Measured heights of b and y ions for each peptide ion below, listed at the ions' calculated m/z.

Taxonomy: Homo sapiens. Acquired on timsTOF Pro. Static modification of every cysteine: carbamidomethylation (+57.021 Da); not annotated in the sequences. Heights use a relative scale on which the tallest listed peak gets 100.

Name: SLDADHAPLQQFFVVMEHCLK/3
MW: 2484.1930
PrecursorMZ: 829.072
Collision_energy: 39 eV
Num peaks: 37
316.150 6 b3
404.185 34 b8²⁺
409.188 31 y6²⁺
420.228 46 y3
458.723 40 y7²⁺
502.214 38 b5
508.257 17 y8²⁺
524.757 27 b10²⁺
557.286 44 y4
581.791 54 y9²⁺
588.786 70 b11²⁺
639.273 14 b6
655.325 38 y10²⁺
662.320 100 b12²⁺
686.329 22 y5
710.310 7 b7
719.354 60 y11²⁺
735.854 27 b13²⁺
783.384 22 y12²⁺
785.388 19 b14²⁺
807.363 14 b8
817.370 67 y6
839.926 56 y13²⁺
888.452 43 y14²⁺
916.438 39 y7
920.447 19 b9
992.500 28 y16²⁺
1015.506 55 y8
1048.506 32 b10
1050.014 7 y17²⁺
1085.532 14 y18²⁺
1143.046 6 y19²⁺
1162.575 26 y9
1176.564 31 b11
1309.643 6 y10
1323.633 30 b12
1569.770 22 b14

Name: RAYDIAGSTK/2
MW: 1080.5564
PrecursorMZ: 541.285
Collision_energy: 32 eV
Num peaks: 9
335.193 78 y3
392.214 32 y4
506.236 100 b4
619.320 29 b5
690.357 49 b6
691.362 29 y7
747.378 57 b7
834.410 99 b8
935.458 39 b9

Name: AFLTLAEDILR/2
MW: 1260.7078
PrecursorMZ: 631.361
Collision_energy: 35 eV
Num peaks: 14
219.113 10 b2
288.203 6 y2
332.197 16 b3
401.287 34 y3
433.245 17 b4
516.314 20 y4
546.329 6 b5
617.366 4 b6
645.357 67 y5
716.394 100 y6
829.478 55 y7
861.435 5 b8
930.525 52 y8
1043.609 22 y9

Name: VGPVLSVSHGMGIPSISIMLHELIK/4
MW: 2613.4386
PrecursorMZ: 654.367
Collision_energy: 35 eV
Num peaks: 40
254.150 16 b3
260.197 24 y2
320.195 18 y5²⁺
353.218 20 b4
373.281 29 y3
376.737 22 y6²⁺
442.257 27 y7²⁺
466.302 19 b5
498.799 12 y8²⁺
502.324 20 y4
532.781 19 b11²⁺
542.315 13 y9²⁺
553.334 18 b6
561.292 23 b12²⁺
598.857 18 y10²⁺
617.834 14 b13²⁺
639.382 100 y5
642.373 15 y11²⁺
666.361 12 b14²⁺
690.900 12 y12²⁺
709.877 21 b15²⁺
747.442 18 y13²⁺
752.466 51 y6
775.952 24 y14²⁺
869.983 36 y16²⁺
883.507 32 y7
938.513 11 y17²⁺
982.029 16 y18²⁺
996.591 22 y8
1075.079 23 y20²⁺
1083.623 27 y9
1121.577 13 b12
1121.590 3 b22²⁺
1131.621 24 y21²⁺
1196.707 16 y10
1234.661 3 b13
1234.674 13 b24²⁺
1283.739 7 y11
1380.792 15 y12
1550.897 3 y14

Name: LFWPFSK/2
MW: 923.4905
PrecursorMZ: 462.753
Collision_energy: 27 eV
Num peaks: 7
234.145 25 y2
261.160 100 b2
381.213 72 y3
478.266 77 y4
544.292 42 b4
664.345 89 y5
811.414 43 y6

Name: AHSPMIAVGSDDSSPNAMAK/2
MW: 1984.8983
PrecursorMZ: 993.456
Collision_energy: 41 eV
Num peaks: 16
209.103 69 b2
296.135 100 b3
349.190 24 y3
420.228 51 y4
524.229 46 b5
631.323 32 y6
637.313 13 b6
708.350 49 b7
805.387 42 y8
807.418 12 b8
1035.441 33 y10
1066.499 10 b11
1179.495 21 y12
1278.563 11 y13
1349.600 48 y14
1462.684 11 y15

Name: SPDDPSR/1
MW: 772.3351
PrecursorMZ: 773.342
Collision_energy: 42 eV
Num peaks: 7
300.119 33 b3
359.204 100 y3
415.146 17 b4
474.231 41 y4
512.199 17 b5
589.258 9 y5
686.310 4 y6

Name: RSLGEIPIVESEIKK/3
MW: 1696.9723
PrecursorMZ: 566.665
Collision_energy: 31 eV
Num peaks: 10
414.246 48 b4
521.811 65 y9²⁺
543.289 50 b5
604.366 32 y5
656.373 100 b6
733.409 42 y6
832.477 35 y7
866.509 21 b8
945.562 19 y8
1042.614 9 y9

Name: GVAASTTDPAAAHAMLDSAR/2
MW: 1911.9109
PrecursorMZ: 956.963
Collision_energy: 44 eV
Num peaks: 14
299.171 56 b4
333.188 44 y3
448.215 96 y4
561.299 85 y5
588.299 21 b7
692.340 21 y6
703.326 94 b8
763.377 100 y7
800.378 21 b9
900.436 21 y8
971.473 25 y9
1210.600 88 y12
1325.627 44 y13
1527.722 77 y15

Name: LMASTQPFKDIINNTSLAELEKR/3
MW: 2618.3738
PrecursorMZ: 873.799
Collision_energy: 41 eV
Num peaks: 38
245.132 42 b2
303.214 32 y2
316.169 21 b3
403.201 100 b4
429.756 33 y7²⁺
432.257 19 y3
473.272 39 y8²⁺
504.249 51 b5
523.796 28 y9²⁺
545.341 74 y4
560.279 52 b10²⁺
580.817 51 y10²⁺
616.821 51 b11²⁺
632.307 38 b6
673.363 45 b12²⁺
674.383 67 y5
694.381 46 y12²⁺
729.360 8 b7
730.384 44 b13²⁺
745.420 58 y6
750.923 24 y13²⁺
787.406 73 b14²⁺
808.436 42 y14²⁺
837.930 34 b15²⁺
858.504 32 y7
872.484 38 y15²⁺
876.428 11 b8
881.446 70 b16²⁺
945.536 45 y8
994.544 79 y17²⁺
1058.573 44 y18²⁺
1119.550 59 b10
1152.613 45 y20²⁺
1160.627 8 y10
1188.132 19 y21²⁺
1232.634 55 b11
1274.670 9 y11
1500.838 23 y13

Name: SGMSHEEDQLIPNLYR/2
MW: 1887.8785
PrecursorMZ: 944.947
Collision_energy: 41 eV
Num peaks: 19
338.182 35 y2
363.133 45 b4
451.266 33 y3
500.192 26 b5
565.309 36 y4
629.235 38 b6
662.362 100 y5
758.277 26 b7
775.446 34 y6
873.304 45 b8
888.530 32 y7
1001.363 7 b9
1016.589 36 y8
1114.447 7 b10
1131.616 15 y9
1227.531 15 b11
1260.658 34 y10
1389.701 25 y11
1526.760 37 y12